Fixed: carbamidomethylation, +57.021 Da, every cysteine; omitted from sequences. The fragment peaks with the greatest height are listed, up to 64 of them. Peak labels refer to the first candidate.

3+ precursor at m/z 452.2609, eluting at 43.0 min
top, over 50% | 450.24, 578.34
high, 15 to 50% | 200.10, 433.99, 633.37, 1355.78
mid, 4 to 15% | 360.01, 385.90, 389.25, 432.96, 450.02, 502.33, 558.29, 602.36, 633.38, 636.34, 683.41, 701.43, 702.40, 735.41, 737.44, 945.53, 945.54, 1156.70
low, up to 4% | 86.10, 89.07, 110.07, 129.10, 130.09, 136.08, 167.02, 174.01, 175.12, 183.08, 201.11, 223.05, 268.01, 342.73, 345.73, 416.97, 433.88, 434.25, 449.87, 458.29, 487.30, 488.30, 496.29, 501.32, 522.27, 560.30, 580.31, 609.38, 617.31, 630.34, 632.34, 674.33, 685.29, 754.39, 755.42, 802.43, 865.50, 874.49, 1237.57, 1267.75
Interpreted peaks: 175.12 = y_1 +R, 496.29 = y_4 +HIA, 609.38 = y_5 +L, 737.44 = y_6 +Q, 874.49 = y_7 +H, 945.53 = y_8 +A, 578.34 = y_10²⁺ +PI, 200.10 = b_2 +AQ, 183.08 = b_2-NH3, 450.24 = internal IAHQ, 86.10 = Imm-L/I, 110.07 = Imm-H
Top candidate: AQPIAHQLHIAR
Posterior probability: 99%
Modifications: none
Molecular formula: C60H99N21O15
Mass error: -1.5 ppm
Share of listed intensity explained: 46%
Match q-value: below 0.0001
Source protein: RNA polymerase-associated protein RapA (rapA, Q3KGV8)
Location: 152-163
Taxon: Pseudomonas fluorescens
Neutral mass: 1353.761 Da
Order taken from the database: A1-Q2, P3-I4, H9-A11

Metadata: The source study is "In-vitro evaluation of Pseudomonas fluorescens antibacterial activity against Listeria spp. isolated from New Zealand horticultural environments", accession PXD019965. The sample material stems from Pseudomonas fluorescens. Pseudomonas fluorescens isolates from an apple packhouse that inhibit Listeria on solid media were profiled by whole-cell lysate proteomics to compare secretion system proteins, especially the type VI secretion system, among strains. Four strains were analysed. Sample conditions: material: cells; medium: BHI broth; time: 24 h growth; extract: whole-cell lysate, tryptic digest. Proteins were subjected to digestion with trypsin. Instrument | TripleTOF 6600.